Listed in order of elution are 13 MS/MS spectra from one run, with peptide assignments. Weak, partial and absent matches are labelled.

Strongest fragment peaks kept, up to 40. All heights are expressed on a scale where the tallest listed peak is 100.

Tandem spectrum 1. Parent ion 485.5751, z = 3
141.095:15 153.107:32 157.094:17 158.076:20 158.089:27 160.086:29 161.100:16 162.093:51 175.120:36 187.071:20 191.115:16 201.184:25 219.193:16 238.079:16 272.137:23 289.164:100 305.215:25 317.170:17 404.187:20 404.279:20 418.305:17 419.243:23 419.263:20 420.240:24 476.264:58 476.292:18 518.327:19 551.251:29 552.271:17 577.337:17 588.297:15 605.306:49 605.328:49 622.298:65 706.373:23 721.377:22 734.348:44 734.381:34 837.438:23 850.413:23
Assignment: [iTRAQ8plex]-NGEEVAFDNR - 99%
Modifications: an iTRAQ 8-plex tag on the N-terminus | Molecular formula: C54[13C]7H95N18[15N]O22 | Theoretical neutral mass: 1453.7104 Da | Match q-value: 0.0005 | Species: Felis catus
Ion assignments:
141.095 15 ?
153.107 32 ?
157.094 17 ?
158.076 20 ?
158.089 27 ?
160.086 29 ?
161.100 16 ?
162.093 51 ?
175.120 36 y1
187.071 20 ?
191.115 16 ?
201.184 25 ?
219.193 16 ?
238.079 16 ?
272.137 23 y2-NH3
289.164 100 y2
305.215 25 cleaved tag
317.170 17 ?
404.187 20 y3
404.279 20 ?
418.305 17 ?
419.243 23 ?
419.263 20 b1
420.240 24 ?
476.264 58 ?
476.292 18 ?
518.327 19 ?
551.251 29 y4
552.271 17 ?
577.337 17 a3
588.297 15 b3-NH3
605.306 49 ?
605.328 49 b3
622.298 65 y5
706.373 23 a4
721.377 22 y6
734.348 44 b4
734.381 34 ?
837.438 23 ?
850.413 23 y7

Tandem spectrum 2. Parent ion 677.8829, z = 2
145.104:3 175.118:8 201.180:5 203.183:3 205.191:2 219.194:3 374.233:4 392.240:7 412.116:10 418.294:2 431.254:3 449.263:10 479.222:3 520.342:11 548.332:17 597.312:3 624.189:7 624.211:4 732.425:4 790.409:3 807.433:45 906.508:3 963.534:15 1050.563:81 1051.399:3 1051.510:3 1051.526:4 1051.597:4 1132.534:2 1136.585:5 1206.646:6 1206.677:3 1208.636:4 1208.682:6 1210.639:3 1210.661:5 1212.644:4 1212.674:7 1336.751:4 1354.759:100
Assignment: [iTRAQ8plex]-SGVPLTTGYR - 90%
Modifications: an iTRAQ 8-plex tag on the N-terminus | Molecular formula: C53[13C]7H99N16[15N]O18 | Theoretical neutral mass: 1353.7559 Da | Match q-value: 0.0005 | Species: Felis catus
Ion assignments:
145.104 3 ?
175.118 8 y1
201.180 5 ?
203.183 3 ?
205.191 2 ?
219.194 3 ?
374.233 4 ?
392.240 7 b1
412.116 10 ?
418.294 2 ?
431.254 3 b2-H2O
449.263 10 b2
479.222 3 y4-NH3
520.342 11 a3
548.332 17 b3
597.312 3 ?
624.189 7 ?
624.211 4 ?
732.425 4 ?
790.409 3 y7-NH3
807.433 45 y7
906.508 3 y8
963.534 15 y9
1050.563 81 ?
1051.399 3 ?
1051.510 3 ?
1051.526 4 ?
1051.597 4 ?
1132.534 2 ?
1136.585 5 ?
1206.646 6 ?
1206.677 3 ?
1208.636 4 ?
1208.682 6 ?
1210.639 3 ?
1210.661 5 ?
1212.644 4 ?
1212.674 7 ?
1336.751 4 ?
1354.759 100 precursor

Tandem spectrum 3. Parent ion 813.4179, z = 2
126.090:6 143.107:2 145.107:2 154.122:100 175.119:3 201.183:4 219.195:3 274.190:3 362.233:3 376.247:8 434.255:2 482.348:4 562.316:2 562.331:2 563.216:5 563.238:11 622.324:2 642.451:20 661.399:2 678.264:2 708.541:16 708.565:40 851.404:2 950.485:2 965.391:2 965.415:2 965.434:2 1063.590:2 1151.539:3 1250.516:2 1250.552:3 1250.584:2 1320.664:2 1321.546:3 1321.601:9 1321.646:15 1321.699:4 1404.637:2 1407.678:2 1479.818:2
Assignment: [iTRAQ8plex]-GITFENEQEVR - 65%; alternatively something else - 35%
Ion assignments:
126.090 6 ?
143.107 2 ?
145.107 2 ?
154.122 100 ?
175.119 3 y1
201.183 4 ?
219.195 3 ?
274.190 3 y2
362.233 3 b1
376.247 8 ?
434.255 2 ?
482.348 4 ?
562.316 2 ?
562.331 2 ?
563.216 5 ?
563.238 11 ?
622.324 2 ?
642.451 20 ?
661.399 2 ?
678.264 2 ?
708.541 16 ?
708.565 40 ?
851.404 2 ?
950.485 2 ?
965.391 2 ?
965.415 2 ?
965.434 2 ?
1063.590 2 ?
1151.539 3 y9
1250.516 2 ?
1250.552 3 ?
1250.584 2 ?
1320.664 2 ?
1321.546 3 ?
1321.601 9 ?
1321.646 15 ?
1321.699 4 ?
1404.637 2 ?
1407.678 2 ?
1479.818 2 ?

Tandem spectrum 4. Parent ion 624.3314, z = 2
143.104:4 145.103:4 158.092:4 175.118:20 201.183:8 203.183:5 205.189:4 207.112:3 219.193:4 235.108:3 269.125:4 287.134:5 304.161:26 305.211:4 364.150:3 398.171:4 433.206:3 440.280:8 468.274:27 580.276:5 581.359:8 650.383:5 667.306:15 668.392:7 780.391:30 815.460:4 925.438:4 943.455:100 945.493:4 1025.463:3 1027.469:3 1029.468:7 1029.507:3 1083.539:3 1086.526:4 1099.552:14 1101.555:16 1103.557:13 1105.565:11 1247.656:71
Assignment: [iTRAQ8plex]-YISFEER - 99%
Modifications: an iTRAQ 8-plex tag on the N-terminus | Molecular formula: C50[13C]7H86N13[15N]O17 | Theoretical neutral mass: 1246.6501 Da | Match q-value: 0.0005 | Species: Felis catus
Ion assignments:
143.104 4 ?
145.103 4 ?
158.092 4 y1-NH3
175.118 20 y1
201.183 8 ?
203.183 5 ?
205.189 4 ?
207.112 3 ?
219.193 4 ?
235.108 3 ?
269.125 4 ?
287.134 5 y2-NH3
304.161 26 y2
305.211 4 cleaved tag
364.150 3 internal SFE
398.171 4 ?
433.206 3 y3
440.280 8 a1
468.274 27 b1
580.276 5 y4
581.359 8 b2
650.383 5 b3-H2O
667.306 15 y5
668.392 7 b3
780.391 30 y6
815.460 4 b4
925.438 4 ?
943.455 100 ?
945.493 4 ?
1025.463 3 ?
1027.469 3 ?
1029.468 7 ?
1029.507 3 ?
1083.539 3 ?
1086.526 4 ?
1099.552 14 ?
1101.555 16 ?
1103.557 13 ?
1105.565 11 ?
1247.656 71 precursor

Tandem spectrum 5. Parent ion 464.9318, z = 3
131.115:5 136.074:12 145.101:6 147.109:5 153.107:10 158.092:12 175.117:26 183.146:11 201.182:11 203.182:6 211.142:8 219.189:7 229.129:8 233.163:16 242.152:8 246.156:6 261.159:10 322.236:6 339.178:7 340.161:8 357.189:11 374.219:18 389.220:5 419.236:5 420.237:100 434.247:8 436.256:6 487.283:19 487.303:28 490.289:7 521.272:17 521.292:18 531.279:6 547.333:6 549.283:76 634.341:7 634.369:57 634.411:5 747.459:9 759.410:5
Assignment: [iTRAQ8plex]-DEPLFLQAR - 99%
Modifications: an iTRAQ 8-plex tag on the N-terminus | Molecular formula: C56[13C]7H101N16[15N]O18 | Theoretical neutral mass: 1391.7716 Da | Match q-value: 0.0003 | Species: Felis catus
Ion assignments:
131.115 5 ?
136.074 12 ?
145.101 6 ?
147.109 5 ?
153.107 10 ?
158.092 12 y1-NH3
175.117 26 y1
183.146 11 ?
201.182 11 ?
203.182 6 ?
211.142 8 ?
219.189 7 ?
229.129 8 y2-NH3
233.163 16 internal LF-CO
242.152 8 internal LQ
246.156 6 y2
261.159 10 internal LF
322.236 6 ?
339.178 7 ?
340.161 8 ?
357.189 11 y3-NH3
374.219 18 y3
389.220 5 internal FLQ
419.236 5 ?
420.237 100 b1
434.247 8 ?
436.256 6 ?
487.283 19 y8^2
487.303 28 y4
490.289 7 ?
521.272 17 ?
521.292 18 a2
531.279 6 b2-H2O
547.333 6 ?
549.283 76 b2
634.341 7 ?
634.369 57 y5
634.411 5 ?
747.459 9 y6
759.410 5 b4

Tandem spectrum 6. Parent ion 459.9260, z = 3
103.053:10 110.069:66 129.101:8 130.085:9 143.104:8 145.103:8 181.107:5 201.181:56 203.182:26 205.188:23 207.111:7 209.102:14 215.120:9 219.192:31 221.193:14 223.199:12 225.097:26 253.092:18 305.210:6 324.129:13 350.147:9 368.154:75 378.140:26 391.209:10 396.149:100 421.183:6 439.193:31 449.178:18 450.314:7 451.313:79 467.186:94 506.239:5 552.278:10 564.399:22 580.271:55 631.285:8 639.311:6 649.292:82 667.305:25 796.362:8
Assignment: [Acetyl]-TDHALSFLK[iTRAQ8plex] - 99%
Modifications: acetylation on the N-terminus and an iTRAQ 8-plex tag on K9 | Molecular formula: C56[13C]7H100N15[15N]O18 | Theoretical neutral mass: 1376.7607 Da | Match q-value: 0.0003 | Species: Felis catus
Ion assignments:
103.053 10 ?
110.069 66 Imm-H
129.101 8 ?
130.085 9 ?
143.104 8 ?
145.103 8 ?
181.107 5 internal HA-CO
201.181 56 ?
203.182 26 ?
205.188 23 ?
207.111 7 ?
209.102 14 internal HA
215.120 9 ?
219.192 31 ?
221.193 14 ?
223.199 12 ?
225.097 26 internal DH-CO
253.092 18 internal DH
305.210 6 cleaved tag
324.129 13 internal DHA
350.147 9 ?
368.154 75 a3
378.140 26 b3-H2O
391.209 10 ?
396.149 100 b3
421.183 6 ?
439.193 31 a4
449.178 18 b4-H2O
450.314 7 ?
451.313 79 y1
467.186 94 b4
506.239 5 ?
552.278 10 a5
564.399 22 y2
580.271 55 b5
631.285 8 ?
639.311 6 ?
649.292 82 b6-H2O
667.305 25 b6
796.362 8 b7-H2O

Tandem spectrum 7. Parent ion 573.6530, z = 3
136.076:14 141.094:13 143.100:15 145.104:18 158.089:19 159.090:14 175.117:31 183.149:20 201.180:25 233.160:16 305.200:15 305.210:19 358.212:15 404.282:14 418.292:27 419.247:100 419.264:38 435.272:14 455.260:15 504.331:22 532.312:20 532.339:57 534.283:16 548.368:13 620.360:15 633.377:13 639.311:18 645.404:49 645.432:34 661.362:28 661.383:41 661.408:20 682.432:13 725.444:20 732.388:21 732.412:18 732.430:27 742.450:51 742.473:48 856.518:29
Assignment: [iTRAQ8plex]-NLEAMNPPLFLR - 99%
Modifications: an iTRAQ 8-plex tag on the N-terminus | Molecular formula: C71[13C]7H127N20[15N]O20S | Theoretical neutral mass: 1717.9492 Da | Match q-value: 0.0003 | Species: Felis catus
Ion assignments:
136.076 14 ?
141.094 13 ?
143.100 15 ?
145.104 18 ?
158.089 19 ?
159.090 14 ?
175.117 31 y1
183.149 20 ?
201.180 25 ?
233.160 16 ?
305.200 15 ?
305.210 19 cleaved tag
358.212 15 internal PLF
404.282 14 ?
418.292 27 ?
419.247 100 ?
419.264 38 b1
435.272 14 y3
455.260 15 ?
504.331 22 ?
532.312 20 ?
532.339 57 b2
534.283 16 ?
548.368 13 ?
620.360 15 ?
633.377 13 a3
639.311 18 ?
645.404 49 y5
645.432 34 ?
661.362 28 ?
661.383 41 b3
661.408 20 ?
682.432 13 ?
725.444 20 y6-NH3
732.388 21 ?
732.412 18 b4
732.430 27 ?
742.450 51 y6
742.473 48 ?
856.518 29 y7

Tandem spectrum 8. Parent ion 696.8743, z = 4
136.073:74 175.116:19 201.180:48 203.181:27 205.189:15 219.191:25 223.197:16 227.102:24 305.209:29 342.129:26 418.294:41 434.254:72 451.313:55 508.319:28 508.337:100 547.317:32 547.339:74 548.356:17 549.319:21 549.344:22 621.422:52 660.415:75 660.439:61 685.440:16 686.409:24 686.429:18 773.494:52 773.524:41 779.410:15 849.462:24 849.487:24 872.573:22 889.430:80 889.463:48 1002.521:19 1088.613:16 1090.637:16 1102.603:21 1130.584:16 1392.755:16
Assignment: [iTRAQ8plex]-EIILVDDYSNDPEDGALLGK[iTRAQ8plex] - 90%
Modifications: an iTRAQ 8-plex tag on the N-terminus and an iTRAQ 8-plex tag on K20 | Molecular formula: C109[13C]14H198N28[15N]2O42 | Theoretical neutral mass: 2783.4690 Da | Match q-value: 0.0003 | Species: Felis catus
Ion assignments:
136.073 74 Imm-Y
175.116 19 ?
201.180 48 ?
203.181 27 ?
205.189 15 ?
219.191 25 ?
223.197 16 ?
227.102 24 internal PE
305.209 29 cleaved tag
342.129 26 internal DPE
418.294 41 ?
434.254 72 b1
451.313 55 y1
508.319 28 ?
508.337 100 y2
547.317 32 ?
547.339 74 b2
548.356 17 ?
549.319 21 ?
549.344 22 ?
621.422 52 y3
660.415 75 b3
660.439 61 ?
685.440 16 ?
686.409 24 ?
686.429 18 ?
773.494 52 b4
773.524 41 ?
779.410 15 ?
849.462 24 ?
849.487 24 ?
872.573 22 b5
889.430 80 ?
889.463 48 ?
1002.521 19 ?
1088.613 16 y8-H2O
1090.637 16 ?
1102.603 21 ?
1130.584 16 ?
1392.755 16 ?

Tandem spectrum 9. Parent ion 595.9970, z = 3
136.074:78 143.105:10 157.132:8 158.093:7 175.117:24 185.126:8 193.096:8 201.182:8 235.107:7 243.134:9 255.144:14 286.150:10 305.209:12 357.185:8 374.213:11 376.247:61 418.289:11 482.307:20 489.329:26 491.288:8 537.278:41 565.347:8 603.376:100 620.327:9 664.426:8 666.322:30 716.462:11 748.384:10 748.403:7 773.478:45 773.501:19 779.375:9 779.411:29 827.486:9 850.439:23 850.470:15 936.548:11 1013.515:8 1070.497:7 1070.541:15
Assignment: [iTRAQ8plex]-ALNLGYALEYAQR - 99%
Modifications: an iTRAQ 8-plex tag on the N-terminus | Molecular formula: C74[13C]7H128N21[15N]O23 | Theoretical neutral mass: 1784.9728 Da | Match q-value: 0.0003 | Species: Felis catus
Ion assignments:
136.074 78 Imm-Y
143.105 10 ?
157.132 8 internal AL-CO
158.093 7 y1-NH3
175.117 24 y1
185.126 8 internal AL
193.096 8 ?
201.182 8 ?
235.107 7 internal YA
243.134 9 internal LE
255.144 14 ?
286.150 10 y2-NH3
305.209 12 ?
357.185 8 y3-NH3
374.213 11 y3
376.247 61 b1
418.289 11 ?
482.307 20 ?
489.329 26 b2
491.288 8 ?
537.278 41 y4
565.347 8 ?
603.376 100 b3
620.327 9 ?
664.426 8 ?
666.322 30 y5
716.462 11 b4
748.384 10 ?
748.403 7 ?
773.478 45 b5
773.501 19 ?
779.375 9 ?
779.411 29 y6
827.486 9 ?
850.439 23 y7
850.470 15 ?
936.548 11 b6
1013.515 8 y8
1070.497 7 ?
1070.541 15 y9

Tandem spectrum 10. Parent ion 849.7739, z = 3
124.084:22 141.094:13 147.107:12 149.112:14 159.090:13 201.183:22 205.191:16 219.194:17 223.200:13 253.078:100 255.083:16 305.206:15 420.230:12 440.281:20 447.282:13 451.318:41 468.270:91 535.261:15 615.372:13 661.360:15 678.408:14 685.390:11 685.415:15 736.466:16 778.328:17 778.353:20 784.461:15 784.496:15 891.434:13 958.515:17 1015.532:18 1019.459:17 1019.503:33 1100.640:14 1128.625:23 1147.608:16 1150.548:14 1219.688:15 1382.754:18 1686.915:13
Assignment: [iTRAQ8plex]-DDENLQMSFVDNVATLK[iTRAQ8plex] - 90%
Modifications: an iTRAQ 8-plex tag on the N-terminus and an iTRAQ 8-plex tag on K17 | Molecular formula: C96[13C]14H179N27[15N]2O37S | Theoretical neutral mass: 2546.3148 Da | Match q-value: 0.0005 | Species: Felis catus
Ion assignments:
124.084 22 ?
141.094 13 ?
147.107 12 ?
149.112 14 ?
159.090 13 ?
201.183 22 ?
205.191 16 ?
219.194 17 ?
223.200 13 ?
253.078 100 ?
255.083 16 ?
305.206 15 ?
420.230 12 ?
440.281 20 ?
447.282 13 ?
451.318 41 y1
468.270 91 ?
535.261 15 b2
615.372 13 ?
661.360 15 ?
678.408 14 ?
685.390 11 ?
685.415 15 ?
736.466 16 ?
778.328 17 ?
778.353 20 b4
784.461 15 ?
784.496 15 ?
891.434 13 b5
958.515 17 ?
1015.532 18 ?
1019.459 17 ?
1019.503 33 b6
1100.640 14 ?
1128.625 23 ?
1147.608 16 ?
1150.548 14 b7
1219.688 15 ?
1382.754 18 ?
1686.915 13 ?

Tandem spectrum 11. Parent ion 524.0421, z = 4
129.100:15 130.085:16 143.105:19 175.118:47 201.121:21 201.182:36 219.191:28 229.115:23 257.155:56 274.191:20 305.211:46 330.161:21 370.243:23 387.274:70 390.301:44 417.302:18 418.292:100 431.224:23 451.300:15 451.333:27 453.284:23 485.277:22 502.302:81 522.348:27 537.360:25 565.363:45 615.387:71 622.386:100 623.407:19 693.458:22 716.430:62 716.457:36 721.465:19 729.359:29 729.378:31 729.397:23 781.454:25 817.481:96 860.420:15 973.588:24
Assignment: [iTRAQ8plex]-FLGHLYAAEALISLDR - 90%
Modifications: an iTRAQ 8-plex tag on the N-terminus | Molecular formula: C90[13C]7H153N24[15N]O26 | Theoretical neutral mass: 2092.1624 Da | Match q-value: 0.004 | Species: Felis catus
Ion assignments:
129.100 15 ?
130.085 16 ?
143.105 19 ?
175.118 47 y1
201.121 21 ?
201.182 36 ?
219.191 28 ?
229.115 23 ?
257.155 56 ?
274.191 20 ?
305.211 46 cleaved tag
330.161 21 ?
370.243 23 ?
387.274 70 ?
390.301 44 ?
417.302 18 ?
418.292 100 ?
431.224 23 ?
451.300 15 ?
451.333 27 ?
453.284 23 ?
485.277 22 y9-H2O^2
502.302 81 ?
522.348 27 ?
537.360 25 a2
565.363 45 b2
615.387 71 ?
622.386 100 b3
623.407 19 ?
693.458 22 ?
716.430 62 y6
716.457 36 ?
721.465 19 ?
729.359 29 ?
729.378 31 ?
729.397 23 ?
781.454 25 ?
817.481 96 ?
860.420 15 ?
973.588 24 ?

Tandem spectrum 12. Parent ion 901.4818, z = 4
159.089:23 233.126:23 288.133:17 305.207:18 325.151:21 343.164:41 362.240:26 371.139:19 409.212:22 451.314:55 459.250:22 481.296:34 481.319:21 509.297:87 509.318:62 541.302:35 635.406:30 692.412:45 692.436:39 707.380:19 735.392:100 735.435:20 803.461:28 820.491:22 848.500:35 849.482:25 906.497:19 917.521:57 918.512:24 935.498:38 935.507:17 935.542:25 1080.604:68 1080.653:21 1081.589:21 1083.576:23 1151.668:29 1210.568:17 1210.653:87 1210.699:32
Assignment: [iTRAQ8plex]-GFPEISFQPSSAVVVTWESVAPYQGPSK[iTRAQ8plex] - 90%
Modifications: an iTRAQ 8-plex tag on the N-terminus and an iTRAQ 8-plex tag on K28 | Molecular formula: C153[13C]14H252N38[15N]2O48 | Theoretical neutral mass: 3601.8918 Da | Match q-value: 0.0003 | Species: Felis catus
Ion assignments:
159.089 23 ?
233.126 23 ?
288.133 17 internal TW
305.207 18 ?
325.151 21 ?
343.164 41 internal PSSA
362.240 26 b1
371.139 19 ?
409.212 22 ?
451.314 55 y1
459.250 22 ?
481.296 34 ?
481.319 21 a2
509.297 87 b2
509.318 62 ?
541.302 35 internal PSSAVV
635.406 30 y3
692.412 45 ?
692.436 39 y4
707.380 19 ?
735.392 100 b4
735.435 20 ?
803.461 28 y5-NH3
820.491 22 y5
848.500 35 b5
849.482 25 ?
906.497 19 ?
917.521 57 b6-H2O
918.512 24 ?
935.498 38 ?
935.507 17 b6
935.542 25 ?
1080.604 68 y7
1080.653 21 ?
1081.589 21 ?
1083.576 23 ?
1151.668 29 ?
1210.568 17 ?
1210.653 87 b8
1210.699 32 ?

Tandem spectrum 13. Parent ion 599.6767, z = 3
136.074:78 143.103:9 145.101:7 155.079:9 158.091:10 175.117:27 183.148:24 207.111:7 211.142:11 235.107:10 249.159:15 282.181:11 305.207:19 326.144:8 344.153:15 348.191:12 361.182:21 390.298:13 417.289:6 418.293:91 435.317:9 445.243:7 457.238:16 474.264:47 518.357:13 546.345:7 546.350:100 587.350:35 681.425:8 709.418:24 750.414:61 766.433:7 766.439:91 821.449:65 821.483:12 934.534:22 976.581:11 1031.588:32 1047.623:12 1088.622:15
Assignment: [iTRAQ8plex]-LQYGPLAYILGER - 99%
Modifications: an iTRAQ 8-plex tag on the N-terminus | Molecular formula: C77[13C]7H133N20[15N]O22 | Theoretical neutral mass: 1796.0139 Da | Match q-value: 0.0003 | Species: Felis catus
Ion assignments:
136.074 78 Imm-Y
143.103 9 ?
145.101 7 ?
155.079 9 ?
158.091 10 y1-NH3
175.117 27 y1
183.148 24 internal PL-CO
207.111 7 internal AY-CO
211.142 11 internal PL
235.107 10 internal AY
249.159 15 ?
282.181 11 internal PLA
305.207 19 ?
326.144 8 ?
344.153 15 y3-NH3
348.191 12 internal LAY
361.182 21 y3
390.298 13 a1
417.289 6 ?
418.293 91 b1
435.317 9 ?
445.243 7 internal PLAY
457.238 16 y4-NH3
474.264 47 y4
518.357 13 a2
546.345 7 ?
546.350 100 b2
587.350 35 y5
681.425 8 a3
709.418 24 b3
750.414 61 y6
766.433 7 ?
766.439 91 b4
821.449 65 y7
821.483 12 ?
934.534 22 y8
976.581 11 b6
1031.588 32 y9
1047.623 12 b7
1088.622 15 ?

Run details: In terms of species, the sample is from Felis catus. Sample details: time: 7 days post-infection. Enzyme used for proteolysis: trypsin. Note that the instrument was TripleTOF 5600.